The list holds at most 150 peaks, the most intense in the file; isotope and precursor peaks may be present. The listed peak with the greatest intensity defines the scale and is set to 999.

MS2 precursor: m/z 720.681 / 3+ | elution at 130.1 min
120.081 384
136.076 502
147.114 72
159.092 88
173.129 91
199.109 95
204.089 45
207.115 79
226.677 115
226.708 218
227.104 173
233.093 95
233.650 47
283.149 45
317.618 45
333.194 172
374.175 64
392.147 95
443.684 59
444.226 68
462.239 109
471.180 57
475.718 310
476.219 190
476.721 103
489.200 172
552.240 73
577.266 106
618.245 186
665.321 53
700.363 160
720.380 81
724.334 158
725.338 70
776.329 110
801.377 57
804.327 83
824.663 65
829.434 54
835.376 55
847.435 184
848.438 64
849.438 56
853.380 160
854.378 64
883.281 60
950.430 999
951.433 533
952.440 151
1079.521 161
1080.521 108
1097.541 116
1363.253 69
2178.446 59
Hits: {"NKQELSFYSIPEFDEWK": "very high, 99%"}
Modified residues: none; Calculated mass: 2159.0211 Da; Protein match: DNA topoisomerase 2-beta (TOP2B, Q02880); Order not shown by the fragments: N1-S6, Y8-S9
Ion assignments: 147.114 y1; 333.194 y2; 462.239 y3; 577.266 y4; 724.334 y5; 853.380 y6; 950.430 y7; 475.718 y7^2; 700.363 b6; 847.435 b7; 1097.541 b9; 444.226 y3-18; 835.376 y6-18; 829.434 b7-18; 1079.521 b9-18; 1080.521 precursor^2; 199.109 internal PE-28; 227.104 internal PE; 374.175 internal PEF; 392.147 internal EFD; 489.200 internal PEFD; 618.245 internal PEFDE; 804.327 internal PEFDEW; 120.081 immonium F; 136.076 immonium Y; 159.092 immonium W; 476.219 y7^2 13C; 476.721 y7^2 13C2; 725.338 y5 13C; 848.438 b7 13C; 849.438 b7 13C2; 854.378 y6 13C; 951.433 y7 13C; 952.440 y7 13C2

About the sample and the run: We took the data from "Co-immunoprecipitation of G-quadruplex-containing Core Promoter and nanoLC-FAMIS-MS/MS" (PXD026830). Organism: Homo sapiens. Conditions of this sample: strain: HEK293T; material: nuclear extract; extract: pull-down with biotinylated G4-containing core promoter DNA; treatment: TMPyP4; dose: 20 µM. Proteolysis: trypsin. The peptide ions were fragmented by HCD; the mass spectrometer was Orbitrap Exploris 480.